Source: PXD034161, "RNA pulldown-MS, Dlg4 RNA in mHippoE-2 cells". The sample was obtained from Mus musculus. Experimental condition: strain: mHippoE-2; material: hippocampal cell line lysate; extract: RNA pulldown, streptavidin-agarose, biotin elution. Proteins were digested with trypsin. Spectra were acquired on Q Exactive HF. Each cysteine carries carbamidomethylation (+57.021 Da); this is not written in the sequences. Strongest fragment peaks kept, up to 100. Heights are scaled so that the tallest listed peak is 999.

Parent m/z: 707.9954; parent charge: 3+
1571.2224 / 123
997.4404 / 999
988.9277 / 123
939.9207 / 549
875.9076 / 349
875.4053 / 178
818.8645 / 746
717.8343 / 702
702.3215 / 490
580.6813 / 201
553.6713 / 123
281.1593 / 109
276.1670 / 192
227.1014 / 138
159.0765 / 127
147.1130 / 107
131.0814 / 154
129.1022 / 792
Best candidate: KDELSDWSLAGEDDRETR
Confidence in the match: fairly high
Modified residues: none; Calculated mass: 2120.9611 Da; Error: +1.6 ppm; Backbone bonds with an ion: 7 of 17; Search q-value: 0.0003; Neutral mass: 2120.964 Da
Ion assignments: b2-NH3 at 227.1014 | y2 at 276.1670 | y4^2+ at 281.1593 | prec-NH3^3+ at 702.3215 | y12^2+ at 717.8343 | y14^2+ at 818.8645 | y15^2+ at 875.4053 | y15^2+ iso1 at 875.9076 | y16^2+ at 939.9207 | y17-NH3^2+ at 988.9277 | y17^2+ at 997.4404